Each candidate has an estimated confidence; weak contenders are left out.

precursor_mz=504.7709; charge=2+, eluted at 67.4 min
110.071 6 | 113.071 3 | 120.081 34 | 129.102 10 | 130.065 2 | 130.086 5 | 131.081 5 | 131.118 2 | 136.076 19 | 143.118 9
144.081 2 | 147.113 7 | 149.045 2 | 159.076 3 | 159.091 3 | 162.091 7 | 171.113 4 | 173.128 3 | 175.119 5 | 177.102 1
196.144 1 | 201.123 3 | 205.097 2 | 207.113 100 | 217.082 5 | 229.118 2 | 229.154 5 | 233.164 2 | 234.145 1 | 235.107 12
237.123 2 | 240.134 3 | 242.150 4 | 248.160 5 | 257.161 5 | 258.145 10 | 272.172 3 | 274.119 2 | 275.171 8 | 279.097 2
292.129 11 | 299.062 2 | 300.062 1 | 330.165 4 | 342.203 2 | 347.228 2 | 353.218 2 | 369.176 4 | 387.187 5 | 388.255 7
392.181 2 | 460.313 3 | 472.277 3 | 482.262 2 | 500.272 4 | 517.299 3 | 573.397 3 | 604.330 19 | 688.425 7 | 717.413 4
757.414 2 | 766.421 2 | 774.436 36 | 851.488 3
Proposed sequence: SFGISELQK
Match confidence: 99%
Molecular formula: C45H73N11O15
Theoretical neutral mass: 1007.5288 Da
Mass error: -1.5 ppm
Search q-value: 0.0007
Protein: Protein kinase C beta type (PRKCB, P05126)
Species: Bos taurus
Specificity: one end was not made by the enzyme
Residues the ladder does not order: S1-F2
Fragment ions:
110.071 6 (unassigned) | 113.071 3 (unassigned) | 120.081 34 (F immonium) | 129.102 10 (y1-H2O) | 130.065 2 (unassigned) | 130.086 5 (y1-NH3) | 131.081 5 (unassigned) | 131.118 2 (unassigned) | 136.076 19 (unassigned) | 143.118 9 (internal-GI-CO)
144.081 2 (unassigned) | 147.113 7 (y1) | 149.045 2 (unassigned) | 159.076 3 (unassigned) | 159.091 3 (unassigned) | 162.091 7 (unassigned) | 171.113 4 (internal-GI) | 173.128 3 (internal-IS-CO) | 175.119 5 (unassigned) | 177.102 1 (internal-FG-CO)
196.144 1 (unassigned) | 201.123 3 (internal-IS) | 205.097 2 (internal-FG) | 207.113 100 (a2) | 217.082 5 (internal-SE) | 229.118 2 (unassigned) | 229.154 5 (unassigned) | 233.164 2 (unassigned) | 234.145 1 (unassigned) | 235.107 12 (b2)
237.123 2 (unassigned) | 240.134 3 (unassigned) | 242.150 4 (internal-LQ) | 248.160 5 (unassigned) | 257.161 5 (y2-H2O) | 258.145 10 (y2-NH3) | 272.172 3 (unassigned) | 274.119 2 (b3-H2O) | 275.171 8 (y2) | 279.097 2 (unassigned)
292.129 11 (b3) | 299.062 2 (unassigned) | 300.062 1 (unassigned) | 330.165 4 (internal-ISE) | 342.203 2 (unassigned) | 347.228 2 (unassigned) | 353.218 2 (unassigned) | 369.176 4 (unassigned) | 387.187 5 (internal-GISE) | 388.255 7 (y3)
392.181 2 (unassigned) | 460.313 3 (unassigned) | 472.277 3 (unassigned) | 482.262 2 (unassigned) | 500.272 4 (y4-NH3) | 517.299 3 (y4) | 573.397 3 (unassigned) | 604.330 19 (y5) | 688.425 7 (unassigned) | 717.413 4 (y6)
757.414 2 (y7-NH3) | 766.421 2 (unassigned) | 774.436 36 (y7) | 851.488 3 (unassigned)

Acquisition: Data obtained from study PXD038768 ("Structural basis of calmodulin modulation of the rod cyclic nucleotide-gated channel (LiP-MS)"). Species sampled: Bos taurus. Conditions of this sample: material: rod outer segment membranes. The peptides come from proteins digested with trypsin. Recorded with HCD fragmentation (instrument: Orbitrap Exploris 480).